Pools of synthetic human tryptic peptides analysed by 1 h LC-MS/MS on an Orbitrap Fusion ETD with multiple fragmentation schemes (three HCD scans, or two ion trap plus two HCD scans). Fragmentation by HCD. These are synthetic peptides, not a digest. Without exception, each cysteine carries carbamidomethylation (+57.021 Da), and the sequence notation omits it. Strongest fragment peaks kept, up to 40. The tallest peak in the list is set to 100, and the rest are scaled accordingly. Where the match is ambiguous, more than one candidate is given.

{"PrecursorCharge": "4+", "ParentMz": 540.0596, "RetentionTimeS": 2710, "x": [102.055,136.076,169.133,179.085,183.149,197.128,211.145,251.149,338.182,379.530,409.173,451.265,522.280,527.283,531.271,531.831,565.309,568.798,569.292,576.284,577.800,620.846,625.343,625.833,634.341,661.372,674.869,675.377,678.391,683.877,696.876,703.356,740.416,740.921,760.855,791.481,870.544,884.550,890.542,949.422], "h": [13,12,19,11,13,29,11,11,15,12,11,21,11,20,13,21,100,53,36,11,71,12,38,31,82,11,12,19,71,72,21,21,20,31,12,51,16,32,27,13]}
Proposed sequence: LHNKPTFSQTIVLLNLYR (secure)
Elemental formula: C100H161N27O26
Calculated mass: 2156.2106 Da
Mass error: -0.6 ppm
Matched intensity: 71%
Cleavages seen: 9 of 17
Precursor neutral mass: 2156.209 Da
Fragment assignments: 136.076 (imm Y), 251.149 (b2+), 338.182 (y2+), 451.265 (y3+), 527.283 (b9++), 565.309 (y4+), 568.798 (b10-H2O++), 569.292 (b10-NH3++), 577.800 (b10++), 625.343 (b11-H2O++), 625.833 (b11-NH3++), 634.341 (b11++), 661.372 (y5-NH3+), 674.869 (b12-H2O++), 678.391 (y5+), 683.877 (b12++), 740.416 (b13++), 740.921 (b13++ iso1), 791.481 (y6+), 890.542 (y7+)